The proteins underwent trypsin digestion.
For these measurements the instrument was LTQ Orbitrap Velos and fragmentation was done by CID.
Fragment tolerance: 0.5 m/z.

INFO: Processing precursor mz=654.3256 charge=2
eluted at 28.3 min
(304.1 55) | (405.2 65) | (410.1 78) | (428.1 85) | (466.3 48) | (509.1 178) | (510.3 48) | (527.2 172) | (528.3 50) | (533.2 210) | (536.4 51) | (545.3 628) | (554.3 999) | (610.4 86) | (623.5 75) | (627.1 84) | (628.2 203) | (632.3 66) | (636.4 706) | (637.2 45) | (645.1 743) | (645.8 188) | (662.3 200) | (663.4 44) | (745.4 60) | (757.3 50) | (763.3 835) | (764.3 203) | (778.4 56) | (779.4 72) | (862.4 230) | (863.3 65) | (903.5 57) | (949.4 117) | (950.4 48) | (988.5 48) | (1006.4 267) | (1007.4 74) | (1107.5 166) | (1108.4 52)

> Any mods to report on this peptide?
No modifications to list.

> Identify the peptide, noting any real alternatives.
SLTGSVTEQTER
Match confidence: 99%
Other possibilities: nothing close

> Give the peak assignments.
554.3 -> y10++; 763.3 -> y6; 645.1 -> prec-H2O++; 545.3 -> b6; 1006.4 -> y9; 862.4 -> y7; 533.2 -> y4; 628.2 -> b7-H2O; 764.3 -> y6 M+1; 662.3 -> y5; 527.2 -> b6-H2O; 1107.5 -> y10; 949.4 -> y8; 428.1 -> b5-H2O; 1007.4 -> y9 M+1; 863.3 -> y7 M+1; 405.2 -> y3; 745.4 -> y6-H2O; 903.5 -> b9; 304.1 -> y2; 1108.4 -> y10 M+1; 757.3 -> b8-H2O; 988.5 -> y9-H2O; 950.4 -> y8 M+1; 466.3 -> y8-H2O++; 663.4 -> y5 M+1

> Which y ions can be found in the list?
y2, y3, y4, y5, y6, y7, y8, y9 and y10.